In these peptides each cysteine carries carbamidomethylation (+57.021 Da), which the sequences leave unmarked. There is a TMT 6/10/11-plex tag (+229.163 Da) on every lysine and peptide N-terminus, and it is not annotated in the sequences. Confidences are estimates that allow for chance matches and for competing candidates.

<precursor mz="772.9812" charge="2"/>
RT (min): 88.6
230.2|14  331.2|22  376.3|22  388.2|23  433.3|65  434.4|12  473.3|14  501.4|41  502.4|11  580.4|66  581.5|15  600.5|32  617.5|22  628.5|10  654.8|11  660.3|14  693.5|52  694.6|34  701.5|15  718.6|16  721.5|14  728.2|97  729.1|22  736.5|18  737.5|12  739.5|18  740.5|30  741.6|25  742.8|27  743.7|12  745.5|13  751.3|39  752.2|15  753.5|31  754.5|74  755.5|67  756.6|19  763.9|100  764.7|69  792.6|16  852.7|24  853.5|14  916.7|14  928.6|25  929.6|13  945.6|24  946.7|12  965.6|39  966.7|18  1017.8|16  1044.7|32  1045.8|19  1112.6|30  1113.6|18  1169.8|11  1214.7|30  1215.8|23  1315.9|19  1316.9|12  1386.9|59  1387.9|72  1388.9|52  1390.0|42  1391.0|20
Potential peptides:
1. TGIVH[+15.9949]VLFGK | 90%
Modifications: oxidation on H5
Calculated monoisotopic mass: 1543.9492 Da
Precursor error: -0.9 ppm
Intensity explained: 44%
Stretches of unproven order: none
Explained peaks: 331.2 b1, 376.3 y1, 388.2 b2, 433.3 y2, 434.4 y2 isotope, 473.3 a3, 501.4 b3, 502.4 b3 isotope, 580.4 y3, 581.5 y3 isotope, 600.5 b4, 693.5 y4, 753.5 b5, 763.9 parent-H2O++, 792.6 y5, 852.7 b6, 853.5 b6 isotope, 945.6 y6, 946.7 y6 isotope, 965.6 b7, 966.7 b7 isotope, 1044.7 y7, 1045.8 y7 isotope, 1112.6 b8, 1113.6 b8 isotope, 1169.8 b9, 1214.7 y9, 1215.8 y9 isotope

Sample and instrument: Sample organism: Synechococcus elongatus PCC 7942 = FACHB-805. The study asks how the circadian clock controls glycogen metabolism in the cyanobacterium Synechococcus elongatus PCC 7942, focusing on rhythmic condensation of glycogen synthase GlgA. Cells collected at dawn and dusk were separated into insoluble pellet and soluble supernatant fractions, and their proteomes were compared by TMT-labelled quantitative proteomics. Sample conditions: strain: PCC 7942; time: dusk; extract: soluble supernatant fraction. Proteins were subjected to digestion with trypsin. Acquisition details: instrument Orbitrap Fusion Lumos, fragmentation CID. Expect fragment mass errors of up to 0.5 m/z.